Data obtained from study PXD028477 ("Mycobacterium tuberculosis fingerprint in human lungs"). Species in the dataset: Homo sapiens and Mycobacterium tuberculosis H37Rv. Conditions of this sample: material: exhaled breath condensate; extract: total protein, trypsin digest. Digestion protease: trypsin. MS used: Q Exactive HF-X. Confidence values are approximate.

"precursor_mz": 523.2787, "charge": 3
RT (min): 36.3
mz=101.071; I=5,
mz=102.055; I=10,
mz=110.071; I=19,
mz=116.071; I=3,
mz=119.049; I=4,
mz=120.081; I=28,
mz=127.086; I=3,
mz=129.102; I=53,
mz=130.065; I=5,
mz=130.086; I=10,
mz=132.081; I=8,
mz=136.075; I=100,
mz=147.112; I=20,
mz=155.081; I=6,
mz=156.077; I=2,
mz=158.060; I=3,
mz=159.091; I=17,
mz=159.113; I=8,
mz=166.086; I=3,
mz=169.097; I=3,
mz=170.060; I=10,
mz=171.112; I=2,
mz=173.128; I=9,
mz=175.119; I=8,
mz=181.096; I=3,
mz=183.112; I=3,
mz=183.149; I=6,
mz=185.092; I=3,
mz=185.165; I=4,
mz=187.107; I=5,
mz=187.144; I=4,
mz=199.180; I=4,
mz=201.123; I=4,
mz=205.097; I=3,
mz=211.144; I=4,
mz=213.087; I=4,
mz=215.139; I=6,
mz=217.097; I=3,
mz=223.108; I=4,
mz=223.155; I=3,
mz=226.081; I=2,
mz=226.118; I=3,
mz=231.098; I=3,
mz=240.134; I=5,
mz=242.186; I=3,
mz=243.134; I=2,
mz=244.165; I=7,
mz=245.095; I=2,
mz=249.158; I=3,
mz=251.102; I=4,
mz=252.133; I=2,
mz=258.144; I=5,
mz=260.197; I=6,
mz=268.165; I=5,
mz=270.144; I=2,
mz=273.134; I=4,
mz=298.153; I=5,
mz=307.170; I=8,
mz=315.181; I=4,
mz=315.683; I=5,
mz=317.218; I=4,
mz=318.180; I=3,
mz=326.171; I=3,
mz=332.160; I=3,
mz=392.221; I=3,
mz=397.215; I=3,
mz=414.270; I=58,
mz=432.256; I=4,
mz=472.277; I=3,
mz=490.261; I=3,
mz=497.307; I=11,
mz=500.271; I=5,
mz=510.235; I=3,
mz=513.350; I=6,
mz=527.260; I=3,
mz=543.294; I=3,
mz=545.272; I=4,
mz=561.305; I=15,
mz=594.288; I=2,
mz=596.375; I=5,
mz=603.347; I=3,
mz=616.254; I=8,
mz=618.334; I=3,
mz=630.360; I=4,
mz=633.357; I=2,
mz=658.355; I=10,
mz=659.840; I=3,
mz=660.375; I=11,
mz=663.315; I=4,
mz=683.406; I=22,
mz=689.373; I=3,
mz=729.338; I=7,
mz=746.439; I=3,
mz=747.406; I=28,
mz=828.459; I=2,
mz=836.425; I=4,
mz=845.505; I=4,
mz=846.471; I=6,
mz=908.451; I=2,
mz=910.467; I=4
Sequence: WKETLYSVM[+15.9949]PGLK
P(correct): 99%
Modifications: oxidation on M9
Chemical formula: C73H114N16O20S
Monoisotopic mass: 1566.8116 Da
Error: +1.7 ppm
Protein match: Inter-alpha-trypsin inhibitor heavy chain H4 (ITIH4, Q3T052)
Location: 800-812
Taxon: Bos taurus
Order not shown by the fragments: W1-K2, E3-T4
Peak assignments:
mz,ion
147.112,y_1
260.197,y_2
317.218,y_3
159.113,y_3++
414.270,y_4
561.305,y_5
660.375,y_6
747.406,y_7
910.467,y_8
315.181,b_2
545.272,b_4
658.355,b_5
908.451,b_7
129.102,y_1-H2O
130.086,y_1-NH3
242.186,y_2-H2O
497.307,y_5-CH4SO
596.375,y_6-CH4SO
683.406,y_7-CH4SO
846.471,y_8-CH4SO
298.153,b_2-NH3
527.260,b_4-H2O
630.360,a_5
127.086,internal-PG-CO
155.081,internal-PG
169.097,internal-SV-H2O
171.112,internal-GL
187.107,internal-SV
187.144,internal-TL-CO
213.087,internal-ET-H2O
215.139,internal-TL
223.108,internal-YS-CO
231.098,internal-ET
240.134,internal-KE-H2O
245.095,internal-M[+15.9949]P
251.102,internal-YS
258.144,internal-KE
268.165,internal-PGL
472.277,internal-KETL
102.055,immonium E
136.075,immonium Y
159.091,immonium W